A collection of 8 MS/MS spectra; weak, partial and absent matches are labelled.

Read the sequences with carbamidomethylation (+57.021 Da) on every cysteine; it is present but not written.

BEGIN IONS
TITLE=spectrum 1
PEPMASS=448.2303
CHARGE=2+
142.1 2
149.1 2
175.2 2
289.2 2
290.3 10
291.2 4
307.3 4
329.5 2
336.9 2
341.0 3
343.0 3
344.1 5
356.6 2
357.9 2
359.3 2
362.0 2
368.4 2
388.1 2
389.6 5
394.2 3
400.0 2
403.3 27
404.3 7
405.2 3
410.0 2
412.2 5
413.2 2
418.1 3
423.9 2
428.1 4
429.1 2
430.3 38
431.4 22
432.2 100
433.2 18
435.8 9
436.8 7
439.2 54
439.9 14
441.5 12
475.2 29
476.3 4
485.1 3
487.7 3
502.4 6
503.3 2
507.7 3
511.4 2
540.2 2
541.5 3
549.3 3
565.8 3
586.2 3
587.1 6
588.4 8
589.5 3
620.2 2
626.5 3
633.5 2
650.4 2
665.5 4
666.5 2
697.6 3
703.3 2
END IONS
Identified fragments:
  175.2 y1
  290.3 y2
  394.2 b3
  403.3 y3
  404.3 y3 isotope
  439.2 p-H2O++
  475.2 b4-H2O
  476.3 b4-H2O isotope
  502.4 y4
  503.3 y4 isotope
  588.4 b5-H2O
  589.5 b5-H2O isotope
  665.5 y5
  666.5 y5 isotope
  703.3 b6-H2O
ID: ETYVLDR - strong, 85%

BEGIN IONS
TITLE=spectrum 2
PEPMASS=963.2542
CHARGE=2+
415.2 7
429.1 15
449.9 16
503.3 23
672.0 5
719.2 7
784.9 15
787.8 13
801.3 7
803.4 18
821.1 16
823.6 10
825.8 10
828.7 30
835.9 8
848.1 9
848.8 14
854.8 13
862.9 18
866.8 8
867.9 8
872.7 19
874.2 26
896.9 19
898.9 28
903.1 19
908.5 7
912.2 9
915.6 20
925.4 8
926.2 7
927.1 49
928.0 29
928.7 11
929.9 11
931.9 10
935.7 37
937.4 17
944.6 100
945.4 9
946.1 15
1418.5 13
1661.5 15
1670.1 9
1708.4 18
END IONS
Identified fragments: nothing assigned
ID: none found

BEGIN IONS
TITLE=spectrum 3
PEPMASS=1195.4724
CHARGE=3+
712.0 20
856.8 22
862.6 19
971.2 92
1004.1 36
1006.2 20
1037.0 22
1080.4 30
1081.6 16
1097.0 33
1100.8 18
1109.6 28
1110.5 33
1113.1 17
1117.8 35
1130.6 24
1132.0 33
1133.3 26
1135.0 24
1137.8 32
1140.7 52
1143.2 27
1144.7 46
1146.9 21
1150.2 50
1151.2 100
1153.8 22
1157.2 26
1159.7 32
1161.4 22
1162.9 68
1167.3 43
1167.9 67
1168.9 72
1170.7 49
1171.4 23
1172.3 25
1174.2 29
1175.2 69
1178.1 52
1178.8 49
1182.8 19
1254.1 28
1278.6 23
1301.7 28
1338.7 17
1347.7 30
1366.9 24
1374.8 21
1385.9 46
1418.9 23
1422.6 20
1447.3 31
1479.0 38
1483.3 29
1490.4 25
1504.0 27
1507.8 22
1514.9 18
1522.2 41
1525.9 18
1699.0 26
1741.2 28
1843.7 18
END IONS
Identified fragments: nothing assigned
ID: no confident match

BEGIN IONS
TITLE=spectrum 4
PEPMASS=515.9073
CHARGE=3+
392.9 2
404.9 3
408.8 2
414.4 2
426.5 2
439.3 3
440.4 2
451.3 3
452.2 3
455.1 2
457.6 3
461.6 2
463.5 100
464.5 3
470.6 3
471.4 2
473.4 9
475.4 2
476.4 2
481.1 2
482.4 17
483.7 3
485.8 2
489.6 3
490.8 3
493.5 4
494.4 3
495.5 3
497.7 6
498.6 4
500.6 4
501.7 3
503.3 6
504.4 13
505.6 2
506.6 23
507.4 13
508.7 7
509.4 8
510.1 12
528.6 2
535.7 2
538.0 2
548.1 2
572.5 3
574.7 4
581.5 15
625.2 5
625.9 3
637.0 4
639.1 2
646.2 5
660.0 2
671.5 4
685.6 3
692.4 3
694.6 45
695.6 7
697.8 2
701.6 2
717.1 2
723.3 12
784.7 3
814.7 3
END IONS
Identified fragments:
  451.3 y3
  463.5 y11+++
  473.4 y7++
  482.4 y12+++
  510.1 p-H2O+++
  581.5 y9++
  694.6 y11++
  723.3 y12++
ID: TGPESEHHYGIYR - very strong, 99%

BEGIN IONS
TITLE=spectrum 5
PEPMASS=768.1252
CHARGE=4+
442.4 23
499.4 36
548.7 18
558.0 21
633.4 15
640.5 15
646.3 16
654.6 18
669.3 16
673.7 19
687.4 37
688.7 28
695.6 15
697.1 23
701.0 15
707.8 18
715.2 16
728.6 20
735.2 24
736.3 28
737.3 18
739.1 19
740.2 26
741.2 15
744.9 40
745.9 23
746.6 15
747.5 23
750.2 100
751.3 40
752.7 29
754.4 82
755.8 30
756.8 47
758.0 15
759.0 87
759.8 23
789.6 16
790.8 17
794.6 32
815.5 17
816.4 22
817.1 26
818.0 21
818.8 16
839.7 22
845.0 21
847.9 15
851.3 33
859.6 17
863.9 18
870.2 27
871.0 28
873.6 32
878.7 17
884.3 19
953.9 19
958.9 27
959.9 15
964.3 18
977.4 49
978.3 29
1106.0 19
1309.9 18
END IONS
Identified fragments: nothing assigned
ID: none found

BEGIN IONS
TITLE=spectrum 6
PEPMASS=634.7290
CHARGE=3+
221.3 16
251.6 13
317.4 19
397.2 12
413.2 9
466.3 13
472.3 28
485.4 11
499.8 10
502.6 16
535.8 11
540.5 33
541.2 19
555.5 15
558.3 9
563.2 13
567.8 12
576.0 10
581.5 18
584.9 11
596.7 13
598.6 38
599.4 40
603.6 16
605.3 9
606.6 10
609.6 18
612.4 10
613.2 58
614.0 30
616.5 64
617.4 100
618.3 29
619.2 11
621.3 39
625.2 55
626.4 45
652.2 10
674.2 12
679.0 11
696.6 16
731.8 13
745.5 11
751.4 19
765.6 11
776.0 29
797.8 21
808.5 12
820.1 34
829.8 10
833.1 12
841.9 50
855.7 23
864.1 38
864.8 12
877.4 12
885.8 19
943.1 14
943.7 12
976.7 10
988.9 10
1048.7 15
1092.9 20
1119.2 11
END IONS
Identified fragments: nothing assigned
ID: no peptide assigned

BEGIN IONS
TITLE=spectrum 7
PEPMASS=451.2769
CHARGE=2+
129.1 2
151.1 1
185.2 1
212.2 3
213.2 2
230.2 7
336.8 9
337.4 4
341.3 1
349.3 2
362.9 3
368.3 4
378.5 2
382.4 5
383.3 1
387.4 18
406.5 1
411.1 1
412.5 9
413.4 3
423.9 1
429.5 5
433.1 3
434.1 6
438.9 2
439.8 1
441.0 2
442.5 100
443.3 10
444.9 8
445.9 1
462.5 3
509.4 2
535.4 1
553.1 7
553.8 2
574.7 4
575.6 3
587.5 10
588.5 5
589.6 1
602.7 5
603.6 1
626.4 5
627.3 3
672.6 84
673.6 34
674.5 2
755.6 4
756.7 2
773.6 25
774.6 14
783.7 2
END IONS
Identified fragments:
  212.2 b2-H2O
  230.2 b2
  336.8 y6++
  387.4 y7++
  412.5 a4
  442.5 p-H2O++
  462.5 y4
  672.6 y6
  673.6 y6 isotope
  755.6 y7-H2O
  773.6 y7
  774.6 y7 isotope
ID: KTPLISSR - strong, 90%

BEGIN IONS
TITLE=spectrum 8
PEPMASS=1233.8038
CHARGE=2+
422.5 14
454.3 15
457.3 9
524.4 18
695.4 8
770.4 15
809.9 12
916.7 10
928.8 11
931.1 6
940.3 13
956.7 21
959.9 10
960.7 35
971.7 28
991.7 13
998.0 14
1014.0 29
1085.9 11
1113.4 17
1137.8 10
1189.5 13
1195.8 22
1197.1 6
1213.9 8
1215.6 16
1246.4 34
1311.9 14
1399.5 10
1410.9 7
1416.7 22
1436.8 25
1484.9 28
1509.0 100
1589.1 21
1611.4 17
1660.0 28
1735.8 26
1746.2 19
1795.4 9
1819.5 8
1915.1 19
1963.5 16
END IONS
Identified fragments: nothing assigned
ID: no confident match

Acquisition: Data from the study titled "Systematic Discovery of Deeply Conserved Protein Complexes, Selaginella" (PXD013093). Sample: Selaginella moellendorffii. Digest: trypsin. MS instrument: Orbitrap Fusion Lumos. Fragment masses are of low resolution, good to about 0.5 m/z.